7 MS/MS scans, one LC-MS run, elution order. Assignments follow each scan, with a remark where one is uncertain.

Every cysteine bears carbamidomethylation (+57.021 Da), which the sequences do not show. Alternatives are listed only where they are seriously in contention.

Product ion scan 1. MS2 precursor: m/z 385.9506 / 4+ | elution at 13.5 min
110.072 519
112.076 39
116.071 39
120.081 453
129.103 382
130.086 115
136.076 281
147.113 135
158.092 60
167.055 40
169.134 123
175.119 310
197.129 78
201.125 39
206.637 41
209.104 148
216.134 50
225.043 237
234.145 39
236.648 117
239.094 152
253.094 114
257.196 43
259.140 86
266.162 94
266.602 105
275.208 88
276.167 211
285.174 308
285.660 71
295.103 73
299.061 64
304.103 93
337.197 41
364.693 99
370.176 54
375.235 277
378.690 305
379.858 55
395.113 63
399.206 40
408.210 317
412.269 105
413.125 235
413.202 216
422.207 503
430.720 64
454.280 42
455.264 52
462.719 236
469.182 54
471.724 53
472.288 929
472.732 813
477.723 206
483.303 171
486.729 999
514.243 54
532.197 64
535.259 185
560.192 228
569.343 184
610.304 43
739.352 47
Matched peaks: 158.092 (y1-NH3) | 169.134 (internal-PV-CO) | 175.119 (y1) | 197.129 (internal-PV) | 201.125 (internal-VT) | 236.648 (y4^2+) | 259.140 (y2-NH3) | 276.167 (y2) | 285.174 (y5^2+) | 285.660 (b4^2+) | 370.176 (b6-NH3^2+) | 375.235 (y3) | 378.690 (b6^2+) | 413.202 (b7-H2O^2+) | 422.207 (b7^2+) | 454.280 (y4-H2O) | 455.264 (y4-NH3) | 472.288 (y4) | 477.723 (b8-H2O^2+) | 486.729 (b8^2+) | 535.259 (b9^2+) | 569.343 (y5) | 610.304 (b5-NH3) | 739.352 (b6-NH3)
ID: RRQEGESEPPVTR (99%)

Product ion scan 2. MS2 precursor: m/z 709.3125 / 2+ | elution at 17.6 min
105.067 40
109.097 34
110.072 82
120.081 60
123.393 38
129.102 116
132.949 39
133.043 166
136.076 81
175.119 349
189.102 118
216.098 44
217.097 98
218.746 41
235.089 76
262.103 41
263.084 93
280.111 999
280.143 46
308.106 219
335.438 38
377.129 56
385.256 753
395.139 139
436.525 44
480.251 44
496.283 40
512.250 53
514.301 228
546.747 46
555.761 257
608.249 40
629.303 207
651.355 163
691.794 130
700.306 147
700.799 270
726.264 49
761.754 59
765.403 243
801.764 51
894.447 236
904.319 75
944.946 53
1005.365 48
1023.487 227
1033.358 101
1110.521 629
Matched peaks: 110.072 (Imm-H) | 120.081 (Imm-F) | 133.043 (a1) | 175.119 (y1) | 280.111 (a2) | 308.106 (b2) | 377.129 (b3-H2O) | 385.256 (y3) | 395.139 (b3) | 496.283 (y4-H2O) | 512.250 (y8^2+) | 514.301 (y4) | 546.747 (y9-H2O^2+) | 555.761 (y9^2+) | 629.303 (y10^2+) | 651.355 (y5) | 700.306 (precursor-H2O^2+) | 700.799 (precursor-NH3^2+) | 765.403 (y6) | 894.447 (y7) | 904.319 (b7) | 1023.487 (y8) | 1033.358 (b8) | 1110.521 (y9)
ID: CFSEENHEPLR (99%)

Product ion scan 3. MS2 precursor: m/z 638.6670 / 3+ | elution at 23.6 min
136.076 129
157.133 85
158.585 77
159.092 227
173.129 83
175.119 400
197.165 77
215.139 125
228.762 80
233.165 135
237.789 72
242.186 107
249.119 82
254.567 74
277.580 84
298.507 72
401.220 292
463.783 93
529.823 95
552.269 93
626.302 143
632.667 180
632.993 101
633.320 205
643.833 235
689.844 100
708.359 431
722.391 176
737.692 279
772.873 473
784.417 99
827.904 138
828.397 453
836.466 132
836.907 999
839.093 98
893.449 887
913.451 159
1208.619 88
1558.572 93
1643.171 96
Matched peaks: 159.092 (Imm-W) | 175.119 (y1) | 242.186 (b2) | 401.220 (y7^2+) | 632.667 (precursor-H2O^3+) | 632.993 (precursor-NH3^3+) | 643.833 (y11^2+) | 708.359 (y12^2+) | 772.873 (y13^2+) | 827.904 (y14-H2O^2+) | 828.397 (y14-NH3^2+) | 836.907 (y14^2+) | 893.449 (y15^2+) | 913.451 (y8-NH3)
ID: KLQEEGWLEGELNGRR (90%)

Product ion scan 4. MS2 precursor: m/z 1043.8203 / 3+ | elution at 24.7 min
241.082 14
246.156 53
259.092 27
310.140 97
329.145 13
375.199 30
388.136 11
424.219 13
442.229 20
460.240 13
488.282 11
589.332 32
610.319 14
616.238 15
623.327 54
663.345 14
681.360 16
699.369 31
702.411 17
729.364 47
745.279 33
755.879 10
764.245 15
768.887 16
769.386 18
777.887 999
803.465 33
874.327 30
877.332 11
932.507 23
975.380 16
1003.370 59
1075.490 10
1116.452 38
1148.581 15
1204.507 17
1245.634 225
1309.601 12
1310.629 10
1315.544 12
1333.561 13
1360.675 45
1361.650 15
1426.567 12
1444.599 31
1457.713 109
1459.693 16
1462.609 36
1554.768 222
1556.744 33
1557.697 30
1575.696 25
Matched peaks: 241.082 (internal-EE-H2O) | 246.156 (y2) | 259.092 (internal-EE) | 310.140 (internal-PPD) | 375.199 (y3) | 388.136 (internal-EEE) | 442.229 (b5-H2O) | 460.240 (b5) | 488.282 (y4) | 589.332 (y5) | 610.319 (b7-H2O) | 616.238 (internal-PAASCE) | 623.327 (y11^2+) | 681.360 (b8-H2O) | 699.369 (b8) | 702.411 (y6) | 729.364 (y13^2+) | 768.887 (y14-H2O^2+) | 769.386 (y14-H2O^2+ M+1) | 777.887 (y14^2+) | 803.465 (y7) | 932.507 (y8) | 1148.581 (y10) | 1204.507 (b12) | 1245.634 (y11) | 1315.544 (b13-H2O) | 1333.561 (b13) | 1360.675 (y12) | 1444.599 (b14-H2O) | 1457.713 (y13) | 1462.609 (b14) | 1554.768 (y14) | 1575.696 (b15)
ID: LTGSTPAASCEEEELPPDPSEETLTIEAR (99%)

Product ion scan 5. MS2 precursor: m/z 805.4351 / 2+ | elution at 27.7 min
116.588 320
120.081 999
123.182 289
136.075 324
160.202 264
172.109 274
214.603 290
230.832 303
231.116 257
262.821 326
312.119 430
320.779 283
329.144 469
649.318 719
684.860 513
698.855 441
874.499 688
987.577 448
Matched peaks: 120.081 (Imm-F) | 172.109 (a2) | 312.119 (b3-NH3) | 329.144 (b3) | 874.499 (y8) | 987.577 (y9)
ID: QAEFFLSQQASLLK (60%); or none of these (40%)

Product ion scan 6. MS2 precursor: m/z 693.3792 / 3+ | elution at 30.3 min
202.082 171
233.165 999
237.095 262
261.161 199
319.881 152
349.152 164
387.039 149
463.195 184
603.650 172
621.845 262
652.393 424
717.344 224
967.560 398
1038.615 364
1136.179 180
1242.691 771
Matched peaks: 202.082 (internal-NS) | 233.165 (a2) | 261.161 (b2) | 349.152 (internal-SGGF) | 621.845 (y11^2+) | 652.393 (y5) | 967.560 (y8) | 1038.615 (y9) | 1242.691 (y11)
ID: FLNSGGFIGFATTIHQIVR (90%)

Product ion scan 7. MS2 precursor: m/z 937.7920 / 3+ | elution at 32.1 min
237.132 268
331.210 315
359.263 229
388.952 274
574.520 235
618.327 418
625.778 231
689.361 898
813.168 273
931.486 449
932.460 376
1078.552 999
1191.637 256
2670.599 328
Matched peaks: 331.210 (y3) | 618.327 (y6) | 689.361 (y7) | 931.486 (y9) | 932.460 (b10) | 1078.552 (y10)
ID: SAAPGSLGYQWLSDGSGVFEIAEASGVR (60%); or none of these (40%)

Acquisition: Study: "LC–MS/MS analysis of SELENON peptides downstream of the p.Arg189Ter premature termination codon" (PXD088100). Derived from Homo sapiens. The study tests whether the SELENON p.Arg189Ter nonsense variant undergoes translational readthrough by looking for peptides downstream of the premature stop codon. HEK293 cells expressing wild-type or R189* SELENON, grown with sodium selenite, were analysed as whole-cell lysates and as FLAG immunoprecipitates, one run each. Whole-cell lysates or FLAG immunoprecipitates were gel-separated, reduced, alkylated and digested in-gel with trypsin. Analysis used EASY-nLC 1000 nano-LC-MS/MS on a Q Exactive Plus. Experimental condition: strain: HEK293; material: cultured cells; genotype: expressing wild-type SELENON (FLAG-tagged); treatment: sodium selenite; dose: 1 µM; extract: FLAG immunoprecipitation, gel-separated. The protein sample was treated with trypsin for digestion. Peptide fragmentation: HCD.